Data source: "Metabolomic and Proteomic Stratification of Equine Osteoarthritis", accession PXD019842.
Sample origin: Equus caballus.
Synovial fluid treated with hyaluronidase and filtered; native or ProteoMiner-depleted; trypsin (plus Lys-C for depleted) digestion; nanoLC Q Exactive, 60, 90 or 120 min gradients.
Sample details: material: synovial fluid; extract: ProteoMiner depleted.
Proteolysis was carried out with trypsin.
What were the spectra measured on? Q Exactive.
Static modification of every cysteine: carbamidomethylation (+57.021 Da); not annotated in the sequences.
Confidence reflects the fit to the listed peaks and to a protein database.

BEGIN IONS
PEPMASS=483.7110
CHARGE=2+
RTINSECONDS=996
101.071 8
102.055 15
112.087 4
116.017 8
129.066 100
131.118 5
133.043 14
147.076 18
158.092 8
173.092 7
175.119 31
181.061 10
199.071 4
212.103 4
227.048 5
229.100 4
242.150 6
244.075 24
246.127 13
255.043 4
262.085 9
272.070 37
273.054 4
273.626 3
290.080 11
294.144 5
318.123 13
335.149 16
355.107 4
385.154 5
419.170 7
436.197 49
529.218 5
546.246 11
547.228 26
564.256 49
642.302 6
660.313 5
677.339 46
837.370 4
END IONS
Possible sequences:
1) ECLQTCR: 99%
Monoisotopic mass: 965.4059 Da | Intensity explained: 62% | Precursor neutral mass: 965.407 Da | Stretches of unproven order: none
Assigned peaks: y1 at 175.119, y2 at 335.149, y3 at 436.197, y4 at 564.256, y5 at 677.339, y6 at 837.370, b2 at 290.080, y1-NH3 at 158.092, y2-NH3 at 318.123, y3-NH3 at 419.170, y4-H2O at 546.246, y4-NH3 at 547.228, y4-H2O^2 at 273.626, y5-NH3 at 660.313, b2-H2O at 272.070, b3-H2O at 385.154, a1 at 102.055, a2 at 262.085, internal-LQ at 242.150, imm. Q at 101.071, imm. R-NH3 at 112.087, imm. C(cam) at 133.043